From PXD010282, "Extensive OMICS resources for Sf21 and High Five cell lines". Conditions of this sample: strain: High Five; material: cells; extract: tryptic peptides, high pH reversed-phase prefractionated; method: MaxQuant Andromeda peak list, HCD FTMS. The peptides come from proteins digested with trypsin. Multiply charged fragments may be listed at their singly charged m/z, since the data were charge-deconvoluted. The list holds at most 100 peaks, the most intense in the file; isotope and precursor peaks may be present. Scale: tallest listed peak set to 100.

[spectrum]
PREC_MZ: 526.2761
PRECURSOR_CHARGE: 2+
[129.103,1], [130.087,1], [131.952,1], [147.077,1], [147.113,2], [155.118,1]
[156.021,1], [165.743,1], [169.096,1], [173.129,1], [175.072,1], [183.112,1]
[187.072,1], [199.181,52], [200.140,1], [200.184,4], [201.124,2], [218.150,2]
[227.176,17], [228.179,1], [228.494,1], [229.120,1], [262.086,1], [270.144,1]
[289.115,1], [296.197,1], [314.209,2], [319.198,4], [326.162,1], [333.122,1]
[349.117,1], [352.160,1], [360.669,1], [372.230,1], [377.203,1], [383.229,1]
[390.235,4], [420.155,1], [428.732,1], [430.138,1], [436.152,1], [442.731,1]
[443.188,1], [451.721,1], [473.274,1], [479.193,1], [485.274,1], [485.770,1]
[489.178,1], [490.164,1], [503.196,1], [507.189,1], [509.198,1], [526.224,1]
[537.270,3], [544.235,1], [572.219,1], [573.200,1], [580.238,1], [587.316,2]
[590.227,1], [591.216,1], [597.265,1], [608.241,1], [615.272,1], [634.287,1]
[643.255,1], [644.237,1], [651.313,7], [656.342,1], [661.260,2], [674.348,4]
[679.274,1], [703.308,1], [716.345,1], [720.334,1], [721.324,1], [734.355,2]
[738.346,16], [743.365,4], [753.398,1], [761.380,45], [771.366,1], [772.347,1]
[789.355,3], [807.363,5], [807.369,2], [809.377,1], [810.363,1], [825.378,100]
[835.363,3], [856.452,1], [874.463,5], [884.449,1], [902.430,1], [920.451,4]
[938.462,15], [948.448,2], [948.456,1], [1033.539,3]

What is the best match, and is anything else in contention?
1. LLSSNM[+15.9949]ATAK (confidence 99%)

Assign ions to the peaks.
129.103: y1-18
130.087: y1-17
147.077: SS-28 internal
147.113: y1
175.072: SS internal
199.181: a2
200.140: y2-18
200.184: a2 M+1
201.124: y2-17
218.150: y2
227.176: b2
228.179: b2 M+1
262.086: NM[+15.9949] internal
289.115: SSN internal
296.197: b3-18
314.209: b3
319.198: y3
326.162: y6(2+)
333.122: NM[+15.9949]A internal
349.117: SNM[+15.9949] internal
360.669: y7-18(2+)
383.229: b4-18
390.235: y4
420.155: SNM[+15.9949]A internal
436.152: SSNM[+15.9949] internal
473.274: y5-64
537.270: y5
587.316: y6-64
634.287: y6-17
651.313: y6
674.348: y7-64
720.334: y7-18
721.324: y7-17
738.346: y7
761.380: y8-64
807.369: y8-18
825.378: y8
874.463: y9-64
920.451: y9-18
938.462: y9